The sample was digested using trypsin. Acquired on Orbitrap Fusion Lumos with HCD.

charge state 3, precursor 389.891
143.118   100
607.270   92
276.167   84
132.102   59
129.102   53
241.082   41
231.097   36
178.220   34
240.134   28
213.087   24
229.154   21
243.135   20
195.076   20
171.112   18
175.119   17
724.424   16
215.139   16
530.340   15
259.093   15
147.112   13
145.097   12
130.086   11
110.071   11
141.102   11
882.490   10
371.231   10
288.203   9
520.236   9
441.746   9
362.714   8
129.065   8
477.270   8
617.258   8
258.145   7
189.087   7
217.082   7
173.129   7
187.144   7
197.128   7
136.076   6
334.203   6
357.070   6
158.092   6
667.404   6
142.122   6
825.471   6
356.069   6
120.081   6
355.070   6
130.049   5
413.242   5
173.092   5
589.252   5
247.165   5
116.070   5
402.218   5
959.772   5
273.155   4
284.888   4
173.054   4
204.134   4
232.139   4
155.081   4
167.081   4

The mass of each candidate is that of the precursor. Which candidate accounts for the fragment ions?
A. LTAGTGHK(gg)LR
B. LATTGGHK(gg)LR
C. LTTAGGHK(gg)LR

Result: A, LTAGTGHK(gg)LR. Per candidate, the matched b and y ions number 13 for A, 9 for B and 9 for C.

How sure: very high, 99%
Annotation: 175.119 = y1 | 288.203 = y2 | 530.340 = y3 | 667.404 = y4 | 334.203 = y4^2 | 724.424 = y5 | 362.714 = y5^2 | 825.471 = y6 | 413.242 = y6^2 | 882.490 = y7 | 441.746 = y7^2 | 477.270 = y8^2 | 215.139 = b2 | 158.092 = y1-NH3 | 197.128 = b2-H2O | 187.144 = a2 | 110.071 = imm. H